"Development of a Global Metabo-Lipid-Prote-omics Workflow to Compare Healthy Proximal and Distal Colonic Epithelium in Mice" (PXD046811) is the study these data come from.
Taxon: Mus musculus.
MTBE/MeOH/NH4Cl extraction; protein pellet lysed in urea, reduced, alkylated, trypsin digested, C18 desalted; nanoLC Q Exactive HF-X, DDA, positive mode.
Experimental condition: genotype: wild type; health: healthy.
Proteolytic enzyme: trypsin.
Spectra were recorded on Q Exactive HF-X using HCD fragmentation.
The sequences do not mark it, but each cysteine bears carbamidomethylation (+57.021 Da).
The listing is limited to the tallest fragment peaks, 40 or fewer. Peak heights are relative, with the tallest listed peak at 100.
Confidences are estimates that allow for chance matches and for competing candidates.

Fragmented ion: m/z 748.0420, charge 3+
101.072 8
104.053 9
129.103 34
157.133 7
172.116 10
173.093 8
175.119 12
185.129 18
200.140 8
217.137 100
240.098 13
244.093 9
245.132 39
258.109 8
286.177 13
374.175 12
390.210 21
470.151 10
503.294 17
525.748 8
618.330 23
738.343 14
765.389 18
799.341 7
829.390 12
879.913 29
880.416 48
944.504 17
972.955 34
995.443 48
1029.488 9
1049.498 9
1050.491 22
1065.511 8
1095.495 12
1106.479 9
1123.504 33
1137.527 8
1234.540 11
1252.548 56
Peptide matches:
#1 IAIWTTECENRDAVTHIGR: 90%
Elemental formula: C95H152N30O31S | Calculated monoisotopic mass: 2241.0960 Da | Cleavages seen: 5 of 18 | Residues whose order the peaks leave open: I1-A2, T6-G18
Annotated peaks: 157.133 a2; 175.119 y1; 185.129 b2; 829.390 y14 2+; 879.913 y15 2+; 972.955 y16 2+; 1029.488 y17 2+
Further peaks fit a co-eluting peptide: MIEQDDFDINTR/2 at m/z 748.84, with 245.132 b2; 374.175 b3; 390.210 y3; 503.294 y4; 765.389 y6; 880.416 y7; 995.443 y8; 1123.504 y9; 1252.548 y10